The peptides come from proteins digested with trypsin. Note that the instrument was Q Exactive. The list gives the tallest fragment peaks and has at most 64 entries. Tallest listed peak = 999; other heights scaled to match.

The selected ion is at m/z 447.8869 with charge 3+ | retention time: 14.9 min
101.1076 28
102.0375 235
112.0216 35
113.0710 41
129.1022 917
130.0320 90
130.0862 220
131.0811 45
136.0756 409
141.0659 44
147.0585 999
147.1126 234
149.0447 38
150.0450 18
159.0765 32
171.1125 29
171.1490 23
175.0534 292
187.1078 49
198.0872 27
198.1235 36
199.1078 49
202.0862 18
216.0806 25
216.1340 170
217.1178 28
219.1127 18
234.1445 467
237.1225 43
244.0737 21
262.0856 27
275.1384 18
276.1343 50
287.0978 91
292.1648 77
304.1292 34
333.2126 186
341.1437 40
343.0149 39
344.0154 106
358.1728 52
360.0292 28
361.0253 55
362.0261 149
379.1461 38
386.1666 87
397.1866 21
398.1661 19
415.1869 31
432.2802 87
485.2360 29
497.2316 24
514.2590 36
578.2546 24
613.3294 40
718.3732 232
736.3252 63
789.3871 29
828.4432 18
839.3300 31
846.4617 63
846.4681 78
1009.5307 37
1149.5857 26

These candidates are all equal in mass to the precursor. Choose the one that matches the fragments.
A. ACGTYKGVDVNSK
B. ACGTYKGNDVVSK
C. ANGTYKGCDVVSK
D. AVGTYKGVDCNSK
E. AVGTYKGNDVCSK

(B)
Count of matched b and y ions: 6 for A, 8 for B, 4 for C, 3 for D and 3 for E.

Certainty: 99%
Ions assigned:
101.1076: imm. K
129.1022: y1-18
130.0862: y1-17
131.0811: int(GT-28)
136.0756: imm. Y
141.0659: int(GT-18)
147.0585: a2
147.1126: y1
159.0765: int(GT)
175.0534: b2
187.1078: int(VS)
216.1340: y2-18
217.1178: y2-17
234.1445: y2
244.0737: int(CGT-18)
262.0856: int(CGT)
287.0978: int(GND)
292.1648: int(YK)
304.1292: b6-17^2
333.2126: y3
386.1666: int(GNDV)
432.2802: y4
718.3732: y7
846.4681: y8
1009.5307: y9
1149.5857: y11-18